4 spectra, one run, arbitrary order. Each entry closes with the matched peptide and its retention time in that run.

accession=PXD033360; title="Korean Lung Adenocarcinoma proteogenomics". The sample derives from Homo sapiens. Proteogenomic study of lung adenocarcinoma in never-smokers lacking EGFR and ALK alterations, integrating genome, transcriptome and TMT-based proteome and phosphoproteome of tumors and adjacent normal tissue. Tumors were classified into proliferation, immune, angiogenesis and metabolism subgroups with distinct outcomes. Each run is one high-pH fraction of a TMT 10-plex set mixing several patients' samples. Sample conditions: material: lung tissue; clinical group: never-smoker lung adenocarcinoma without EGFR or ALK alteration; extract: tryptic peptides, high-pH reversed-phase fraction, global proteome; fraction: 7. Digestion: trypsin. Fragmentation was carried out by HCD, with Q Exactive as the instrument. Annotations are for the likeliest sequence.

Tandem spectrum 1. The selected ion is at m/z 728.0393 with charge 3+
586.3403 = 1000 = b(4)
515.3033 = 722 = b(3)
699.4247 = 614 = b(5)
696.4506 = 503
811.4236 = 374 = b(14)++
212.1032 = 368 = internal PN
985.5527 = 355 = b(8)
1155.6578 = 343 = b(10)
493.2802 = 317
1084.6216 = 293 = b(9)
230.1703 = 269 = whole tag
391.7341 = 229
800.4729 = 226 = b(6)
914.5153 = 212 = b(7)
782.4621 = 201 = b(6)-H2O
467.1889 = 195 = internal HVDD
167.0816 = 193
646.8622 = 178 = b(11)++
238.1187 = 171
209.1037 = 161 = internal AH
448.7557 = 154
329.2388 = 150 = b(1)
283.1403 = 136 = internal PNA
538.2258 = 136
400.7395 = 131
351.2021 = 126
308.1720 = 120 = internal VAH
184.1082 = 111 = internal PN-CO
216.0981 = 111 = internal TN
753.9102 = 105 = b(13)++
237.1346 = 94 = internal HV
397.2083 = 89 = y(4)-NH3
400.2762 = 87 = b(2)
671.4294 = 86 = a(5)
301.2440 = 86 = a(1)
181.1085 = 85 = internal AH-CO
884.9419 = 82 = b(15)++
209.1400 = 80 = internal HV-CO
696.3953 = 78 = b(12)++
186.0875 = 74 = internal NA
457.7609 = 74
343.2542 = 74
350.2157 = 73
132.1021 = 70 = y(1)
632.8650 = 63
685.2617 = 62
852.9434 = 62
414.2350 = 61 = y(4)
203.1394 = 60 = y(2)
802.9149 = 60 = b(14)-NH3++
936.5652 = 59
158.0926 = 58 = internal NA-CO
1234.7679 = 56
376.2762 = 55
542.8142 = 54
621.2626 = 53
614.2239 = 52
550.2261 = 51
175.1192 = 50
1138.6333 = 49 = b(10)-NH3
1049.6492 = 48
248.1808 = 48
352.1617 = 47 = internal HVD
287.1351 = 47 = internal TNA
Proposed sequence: (+229.16)-VADALTNAVAHVDDM(+15.99)PNAL
Chance of being right: 0.99
Retention time: 165.6 min

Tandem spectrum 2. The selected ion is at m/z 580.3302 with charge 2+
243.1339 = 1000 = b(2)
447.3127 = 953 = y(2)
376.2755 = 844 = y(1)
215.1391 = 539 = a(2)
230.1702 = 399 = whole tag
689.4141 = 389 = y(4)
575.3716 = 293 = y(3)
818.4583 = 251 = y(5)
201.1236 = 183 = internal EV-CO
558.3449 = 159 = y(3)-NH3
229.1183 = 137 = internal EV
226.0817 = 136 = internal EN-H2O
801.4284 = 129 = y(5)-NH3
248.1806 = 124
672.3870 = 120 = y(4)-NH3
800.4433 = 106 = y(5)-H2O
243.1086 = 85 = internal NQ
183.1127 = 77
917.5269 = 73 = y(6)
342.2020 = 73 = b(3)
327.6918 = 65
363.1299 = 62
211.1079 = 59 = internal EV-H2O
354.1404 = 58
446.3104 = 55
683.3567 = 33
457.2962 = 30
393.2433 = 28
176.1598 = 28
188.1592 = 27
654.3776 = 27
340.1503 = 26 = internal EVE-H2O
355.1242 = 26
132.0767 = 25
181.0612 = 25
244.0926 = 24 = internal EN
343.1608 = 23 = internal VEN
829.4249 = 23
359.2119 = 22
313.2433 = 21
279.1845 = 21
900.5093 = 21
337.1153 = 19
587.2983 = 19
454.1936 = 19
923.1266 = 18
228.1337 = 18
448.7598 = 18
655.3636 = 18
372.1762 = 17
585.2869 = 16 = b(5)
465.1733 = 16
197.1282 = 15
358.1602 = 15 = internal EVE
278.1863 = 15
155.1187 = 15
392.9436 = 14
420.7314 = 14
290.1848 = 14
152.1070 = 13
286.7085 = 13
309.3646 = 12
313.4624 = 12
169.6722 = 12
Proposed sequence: LEVENQAK(+229.16)
Chance of being right: 0.99
Retention time: 87.6 min

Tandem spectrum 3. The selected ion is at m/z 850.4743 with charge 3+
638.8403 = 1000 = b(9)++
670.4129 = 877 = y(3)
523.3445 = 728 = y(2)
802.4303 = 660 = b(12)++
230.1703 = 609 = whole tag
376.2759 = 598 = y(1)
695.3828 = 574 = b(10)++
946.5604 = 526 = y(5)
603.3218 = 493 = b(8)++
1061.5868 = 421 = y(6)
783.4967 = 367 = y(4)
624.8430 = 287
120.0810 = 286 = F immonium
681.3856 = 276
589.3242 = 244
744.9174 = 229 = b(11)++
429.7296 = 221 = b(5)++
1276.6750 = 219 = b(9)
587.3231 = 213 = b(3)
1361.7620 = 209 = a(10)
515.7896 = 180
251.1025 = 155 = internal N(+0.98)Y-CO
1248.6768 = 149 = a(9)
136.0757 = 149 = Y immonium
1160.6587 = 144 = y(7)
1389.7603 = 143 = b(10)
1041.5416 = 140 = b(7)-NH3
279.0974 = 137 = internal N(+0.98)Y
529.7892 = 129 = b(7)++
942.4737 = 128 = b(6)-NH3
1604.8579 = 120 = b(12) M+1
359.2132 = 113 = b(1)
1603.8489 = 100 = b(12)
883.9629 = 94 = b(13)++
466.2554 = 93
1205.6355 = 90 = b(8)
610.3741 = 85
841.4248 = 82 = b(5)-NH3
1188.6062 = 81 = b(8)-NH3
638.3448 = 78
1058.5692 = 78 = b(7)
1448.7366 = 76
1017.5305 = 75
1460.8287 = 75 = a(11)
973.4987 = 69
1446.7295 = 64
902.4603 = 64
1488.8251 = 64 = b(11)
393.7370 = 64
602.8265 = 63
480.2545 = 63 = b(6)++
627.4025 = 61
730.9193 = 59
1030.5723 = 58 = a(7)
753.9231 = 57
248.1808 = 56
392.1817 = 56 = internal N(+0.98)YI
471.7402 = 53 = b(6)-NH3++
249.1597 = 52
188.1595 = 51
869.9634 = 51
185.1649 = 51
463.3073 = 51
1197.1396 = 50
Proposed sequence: (+229.16)-ELDRDTVFALVN(+0.98)YIFFK(+229.16)
Chance of being right: 0.99
Retention time: 178.1 min

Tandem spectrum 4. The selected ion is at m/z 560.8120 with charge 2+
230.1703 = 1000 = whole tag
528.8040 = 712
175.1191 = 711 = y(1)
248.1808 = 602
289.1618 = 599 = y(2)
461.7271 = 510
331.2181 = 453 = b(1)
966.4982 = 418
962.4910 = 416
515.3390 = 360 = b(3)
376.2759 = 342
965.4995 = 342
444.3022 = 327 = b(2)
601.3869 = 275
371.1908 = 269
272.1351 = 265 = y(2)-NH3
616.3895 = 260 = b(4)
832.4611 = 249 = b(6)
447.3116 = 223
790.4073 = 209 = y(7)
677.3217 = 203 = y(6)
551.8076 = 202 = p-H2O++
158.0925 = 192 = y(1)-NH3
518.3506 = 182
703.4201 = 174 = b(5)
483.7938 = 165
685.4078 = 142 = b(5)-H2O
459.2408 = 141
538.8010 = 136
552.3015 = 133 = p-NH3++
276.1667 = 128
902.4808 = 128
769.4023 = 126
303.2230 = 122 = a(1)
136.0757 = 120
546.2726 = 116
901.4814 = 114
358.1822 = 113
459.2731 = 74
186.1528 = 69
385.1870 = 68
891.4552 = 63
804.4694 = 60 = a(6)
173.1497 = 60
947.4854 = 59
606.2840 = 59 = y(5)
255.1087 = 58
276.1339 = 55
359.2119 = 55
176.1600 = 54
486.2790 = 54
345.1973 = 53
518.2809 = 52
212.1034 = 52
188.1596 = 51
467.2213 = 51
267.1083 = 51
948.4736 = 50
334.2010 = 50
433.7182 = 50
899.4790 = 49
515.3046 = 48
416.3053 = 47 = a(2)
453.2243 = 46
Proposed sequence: (+229.16)-TIATSQ(+0.98)NR
Chance of being right: 0.99
Retention time: 79.7 min